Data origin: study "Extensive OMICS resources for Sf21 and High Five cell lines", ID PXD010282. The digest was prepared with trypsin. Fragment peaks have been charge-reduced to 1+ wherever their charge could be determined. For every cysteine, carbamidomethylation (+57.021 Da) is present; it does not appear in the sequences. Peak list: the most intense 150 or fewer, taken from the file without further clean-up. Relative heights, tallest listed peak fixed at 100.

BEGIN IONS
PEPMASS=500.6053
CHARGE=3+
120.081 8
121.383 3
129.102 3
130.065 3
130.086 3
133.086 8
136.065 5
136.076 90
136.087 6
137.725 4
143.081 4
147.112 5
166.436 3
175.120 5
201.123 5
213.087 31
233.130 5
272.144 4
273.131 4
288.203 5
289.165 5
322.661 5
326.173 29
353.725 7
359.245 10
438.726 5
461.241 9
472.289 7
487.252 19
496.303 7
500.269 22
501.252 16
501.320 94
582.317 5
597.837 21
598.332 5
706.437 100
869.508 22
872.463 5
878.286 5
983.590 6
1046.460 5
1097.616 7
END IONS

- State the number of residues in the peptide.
  Residue count: 13.

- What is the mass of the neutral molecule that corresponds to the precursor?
  Multiplying (m/z − 1.00728) by 3 gives a neutral mass of 1498.794 Da.

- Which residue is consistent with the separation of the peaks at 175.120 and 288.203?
  Between the peaks lies a gap of 113.083, matching leucine or isoleucine (L/I), for which the residue mass is 113.084.

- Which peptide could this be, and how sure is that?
  - AAYPDLYPLHALR	99%

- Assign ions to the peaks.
  imm. Y = 136.076, b2 = 143.081, y1 = 175.120, internal PD = 213.087, y2 = 288.203, internal PDL = 326.173, y6^2 = 353.725, y3 = 359.245, y4 = 496.303, y10^2 = 597.837, y6 = 706.437, y7 = 869.508, y9 = 1097.616

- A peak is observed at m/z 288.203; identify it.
  Assignment for m/z 288.203: y2, i.e. the last 2 residues (LR), charge 1+.

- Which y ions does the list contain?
  y1, y2, y3, y4, y6, y7, y9 and y10.